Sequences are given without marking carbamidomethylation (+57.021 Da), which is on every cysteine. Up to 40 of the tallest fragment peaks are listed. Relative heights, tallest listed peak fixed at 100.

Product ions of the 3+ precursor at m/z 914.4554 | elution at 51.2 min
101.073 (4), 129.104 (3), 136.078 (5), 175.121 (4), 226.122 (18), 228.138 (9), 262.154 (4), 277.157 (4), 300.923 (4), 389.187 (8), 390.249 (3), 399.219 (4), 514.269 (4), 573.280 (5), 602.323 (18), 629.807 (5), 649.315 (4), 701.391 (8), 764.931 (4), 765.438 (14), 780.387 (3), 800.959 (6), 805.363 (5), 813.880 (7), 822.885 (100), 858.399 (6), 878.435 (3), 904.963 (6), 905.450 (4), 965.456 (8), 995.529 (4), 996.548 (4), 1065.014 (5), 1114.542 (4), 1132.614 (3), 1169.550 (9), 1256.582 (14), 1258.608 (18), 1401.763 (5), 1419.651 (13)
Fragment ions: y5 (602.323), y6 +V (701.391), y19++ (1065.014), y20++ +V (1114.542), b5 (514.269), y1-H2O (129.104), b8-H2O (765.438), imm. Q (101.073), imm. Y (136.078)
Suggested sequence: GTQNLVGLYTEDTN[Deamidated]GDVYVVPDDKK [45%]
Measured neutral mass: 2740.344 Da

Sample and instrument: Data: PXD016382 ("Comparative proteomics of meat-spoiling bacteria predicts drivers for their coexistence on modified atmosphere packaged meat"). Sample details: material: bacterial cells; medium: meat simulation medium; time: exponential growth phase. The digesting enzyme was trypsin. Fragmentation by HCD; spectra measured on Q Exactive HF-X.